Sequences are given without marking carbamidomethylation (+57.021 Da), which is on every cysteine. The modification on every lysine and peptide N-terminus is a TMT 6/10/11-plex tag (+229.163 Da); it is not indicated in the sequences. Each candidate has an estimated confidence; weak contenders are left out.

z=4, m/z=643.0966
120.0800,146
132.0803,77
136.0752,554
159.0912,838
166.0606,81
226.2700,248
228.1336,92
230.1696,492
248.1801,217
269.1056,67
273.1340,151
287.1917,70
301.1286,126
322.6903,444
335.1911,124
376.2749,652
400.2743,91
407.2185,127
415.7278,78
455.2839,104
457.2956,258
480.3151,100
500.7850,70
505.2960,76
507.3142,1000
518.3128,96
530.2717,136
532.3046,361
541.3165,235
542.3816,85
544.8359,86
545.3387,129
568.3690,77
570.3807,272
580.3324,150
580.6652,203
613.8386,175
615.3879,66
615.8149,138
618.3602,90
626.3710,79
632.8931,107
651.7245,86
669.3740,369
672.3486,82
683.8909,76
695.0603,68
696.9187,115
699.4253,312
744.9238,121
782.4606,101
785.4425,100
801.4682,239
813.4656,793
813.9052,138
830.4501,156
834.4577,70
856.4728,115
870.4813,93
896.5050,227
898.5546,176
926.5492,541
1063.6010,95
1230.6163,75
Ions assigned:
| m/z | ion |
|---|---|
| 136.0752 | imm. Y |
| 159.0912 | imm. W |
| 228.1336 | NI internal |
| 230.1696 | cleaved tag |
| 269.1056 | HM internal |
| 273.1340 | HY-CO internal |
| 287.1917 | b(1) |
| 301.1286 | HY internal |
| 322.6903 | y(3)^2 |
| 376.2749 | y(1) |
| 400.2743 | b(2) |
| 407.2185 | y(4)-NH3^2 |
| 415.7278 | y(4)^2 |
| 457.2956 | b(3) |
| 500.7850 | y(6)^2 |
| 507.3142 | y(2) |
| 532.3046 | b(8)^2 |
| 542.3816 | a(4) |
| 570.3807 | b(4) |
| 613.8386 | b(9)^2 |
| 615.8149 | y(8)^2 |
| 672.3486 | y(9)^2 |
| 699.4253 | b(5) |
| 813.4656 | b(6) |
| 813.9052 | b(13)^2 |
| 830.4501 | y(4) |
| 898.5546 | a(7) |
| 926.5492 | b(7) |
| 1063.6010 | b(8) |
| 1230.6163 | y(8) |
Call: GIGIENIHYLN[+0.9840]DGLWHMK
Confidence: 95%
Chemical formula: C112[13C]8H183N27[15N]2O31S
Precursor mass error: +0.3 ppm
Measured neutral mass: 2568.357 Da
Order taken from the database: N11-D12

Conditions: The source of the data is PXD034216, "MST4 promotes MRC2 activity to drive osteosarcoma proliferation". Taxon: Homo sapiens. Conditions of this sample: strain: SaOS-2; material: osteosarcoma cells; tmt mix: MST4 overexpression and empty vector control, three replicates each. Protein cleavage by trypsin. The measurements used Orbitrap Fusion as the mass spectrometer and HCD for fragmentation.